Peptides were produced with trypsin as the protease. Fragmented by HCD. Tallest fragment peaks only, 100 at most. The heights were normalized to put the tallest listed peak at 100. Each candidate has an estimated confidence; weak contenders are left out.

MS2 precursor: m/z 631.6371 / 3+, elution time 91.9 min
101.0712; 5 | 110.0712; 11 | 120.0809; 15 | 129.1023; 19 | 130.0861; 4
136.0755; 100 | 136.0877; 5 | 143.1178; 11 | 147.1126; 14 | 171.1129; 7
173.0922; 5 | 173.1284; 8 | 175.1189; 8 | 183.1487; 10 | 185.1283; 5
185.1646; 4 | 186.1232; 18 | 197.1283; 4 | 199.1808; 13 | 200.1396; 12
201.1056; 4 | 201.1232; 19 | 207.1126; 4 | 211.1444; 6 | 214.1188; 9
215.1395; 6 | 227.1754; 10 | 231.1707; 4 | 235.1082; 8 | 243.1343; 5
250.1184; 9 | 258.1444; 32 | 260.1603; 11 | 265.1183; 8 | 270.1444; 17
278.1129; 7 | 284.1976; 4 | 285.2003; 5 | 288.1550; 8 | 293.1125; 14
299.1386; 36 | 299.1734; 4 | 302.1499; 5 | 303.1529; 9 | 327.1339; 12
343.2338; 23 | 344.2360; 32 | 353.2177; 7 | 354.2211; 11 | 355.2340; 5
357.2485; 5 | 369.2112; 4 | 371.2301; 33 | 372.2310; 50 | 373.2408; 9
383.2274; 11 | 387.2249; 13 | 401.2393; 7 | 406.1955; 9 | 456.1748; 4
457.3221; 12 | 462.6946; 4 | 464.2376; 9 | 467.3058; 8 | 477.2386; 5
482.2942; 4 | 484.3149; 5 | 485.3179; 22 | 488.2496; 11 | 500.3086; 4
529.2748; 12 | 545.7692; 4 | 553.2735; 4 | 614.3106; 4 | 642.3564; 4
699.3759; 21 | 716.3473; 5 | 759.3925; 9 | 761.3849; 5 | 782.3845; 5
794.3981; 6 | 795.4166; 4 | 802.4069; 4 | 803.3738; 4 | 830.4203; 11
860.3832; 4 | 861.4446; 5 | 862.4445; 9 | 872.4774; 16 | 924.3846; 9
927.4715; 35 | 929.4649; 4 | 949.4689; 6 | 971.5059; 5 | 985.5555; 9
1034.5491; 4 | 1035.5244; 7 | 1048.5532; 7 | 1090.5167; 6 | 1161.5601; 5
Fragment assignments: 136.0755: Imm-Y, 299.1386: a2, 927.4715: y9, 258.1444: int GIS, 699.3759: y7, 129.1023: y1-H2O, 147.1126: y1, 327.1339: b2, 529.2748: y5, 830.4203: y8, 110.0712: Imm-H, 464.2376: y9^2+, 406.1955: int YEL, 1090.5167: y10, 1161.5601: y11, 545.7692: y10^2+, 803.3738: b6, 642.3564: y6, 456.1748: int YYE, 130.0861: y1-NH3
Ranking:
1. YYYELAYPMGISASHK (confidence 0.99)
Modified residues: none
Monoisotopic mass: 1891.8815 Da
Error: +4.2 ppm
Cleavages seen: 9 of 15
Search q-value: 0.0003